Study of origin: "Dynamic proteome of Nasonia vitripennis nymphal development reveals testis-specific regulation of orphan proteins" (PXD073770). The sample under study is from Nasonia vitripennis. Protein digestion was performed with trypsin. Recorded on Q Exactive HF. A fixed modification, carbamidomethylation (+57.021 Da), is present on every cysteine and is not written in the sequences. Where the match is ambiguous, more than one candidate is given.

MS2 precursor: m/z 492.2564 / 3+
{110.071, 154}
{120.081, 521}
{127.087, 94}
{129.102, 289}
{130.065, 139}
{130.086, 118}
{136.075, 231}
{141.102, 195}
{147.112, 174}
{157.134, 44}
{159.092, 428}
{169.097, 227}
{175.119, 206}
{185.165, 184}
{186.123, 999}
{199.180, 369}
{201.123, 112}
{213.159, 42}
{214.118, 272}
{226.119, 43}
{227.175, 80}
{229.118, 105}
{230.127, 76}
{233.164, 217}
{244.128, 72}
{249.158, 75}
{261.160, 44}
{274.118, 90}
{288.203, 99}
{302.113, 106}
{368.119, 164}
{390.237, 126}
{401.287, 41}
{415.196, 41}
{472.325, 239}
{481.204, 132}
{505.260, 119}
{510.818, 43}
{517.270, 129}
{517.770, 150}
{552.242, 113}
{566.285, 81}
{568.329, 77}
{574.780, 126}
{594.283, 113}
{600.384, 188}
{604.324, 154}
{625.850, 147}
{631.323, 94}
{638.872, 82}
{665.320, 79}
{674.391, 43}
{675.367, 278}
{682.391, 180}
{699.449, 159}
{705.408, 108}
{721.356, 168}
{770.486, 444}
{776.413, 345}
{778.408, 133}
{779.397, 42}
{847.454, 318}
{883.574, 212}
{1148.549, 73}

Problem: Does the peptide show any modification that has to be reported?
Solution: No modifications to list.

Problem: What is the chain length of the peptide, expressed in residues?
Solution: Residue count: 13.

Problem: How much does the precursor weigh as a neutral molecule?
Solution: 1473.747 Da, calculated as (m/z − 1.00728) × 3.

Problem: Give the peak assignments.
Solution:
y1: 147.112
y3: 390.237
y4: 505.260
y5: 604.324
y6: 675.367
y7: 776.413
y8: 847.454
y9^2: 517.270
y10: 1148.549
y10^2: 574.780
y11^2: 631.323
b2: 214.118
y1-H2O: 129.102
y1-NH3: 130.086
y2-H2O: 244.128
a2: 186.123
LDW internal: 415.196
imm W: 159.092
y9^2+i: 517.770

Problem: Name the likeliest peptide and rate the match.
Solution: NVLDWATAVDKDK - near certain
Further peaks fit a co-eluting peptide: IIDDHLAVQAIIR, charge 3, m/z 492.96; its peaks: y1 175.119, b2 227.175, y2 288.203, y3 401.287, y4 472.325, b5 594.283, y5 600.384, y6 699.449, y7 770.486, b7 778.408, y8 883.574